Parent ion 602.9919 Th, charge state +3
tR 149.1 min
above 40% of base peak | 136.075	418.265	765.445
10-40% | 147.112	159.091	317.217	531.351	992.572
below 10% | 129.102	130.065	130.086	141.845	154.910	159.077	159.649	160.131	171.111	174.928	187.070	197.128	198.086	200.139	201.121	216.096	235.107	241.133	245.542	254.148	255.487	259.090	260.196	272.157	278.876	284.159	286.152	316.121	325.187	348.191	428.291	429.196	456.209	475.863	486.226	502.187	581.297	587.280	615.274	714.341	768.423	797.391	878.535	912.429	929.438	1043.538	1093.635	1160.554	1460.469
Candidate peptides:
1. IGEEWVTNLYALTGLK, almost certain, 99%
PTMs: none
Calculated mass: 1805.9564 Da
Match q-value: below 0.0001
Source protein: Alpha-1,4 glucan phosphorylase (MEDL_3812, A0A8S3PZL0)
Location: 498-513
Organism: Mytilus edulis
Precursor neutral mass: 1805.954 Da
Order not fixed by the main ion series: I1-G2, Y10-A11
Matched peaks: 129.102 y1-H2O, 130.086 y1-NH3, 136.075 imm(Y), 147.112 y1, 159.077 int TG, 159.091 imm(W), 171.111 b2, 187.070 int GE, 198.086 int TN-H2O, 201.121 y4-NH3 2+, 216.096 int TN, 235.107 int YA, 259.090 int EE, 260.196 y2, 272.157 a3, 286.152 int WV, 317.217 y3, 348.191 int LYA, 418.265 y4, 429.196 b4, 502.187 int GEEW, 531.351 y5, 587.280 a5, 615.274 b5, 714.341 b6, 765.445 y7, 878.535 y8, 929.438 b8, 992.572 y9

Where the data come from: Organism of origin: Mytilus edulis. The sample: material: digestive gland mitochondria; extract: phosphoprotein enrichment; treatment: normoxic control. The peptides result from digestion with trypsin. The spectra were recorded on Q Exactive.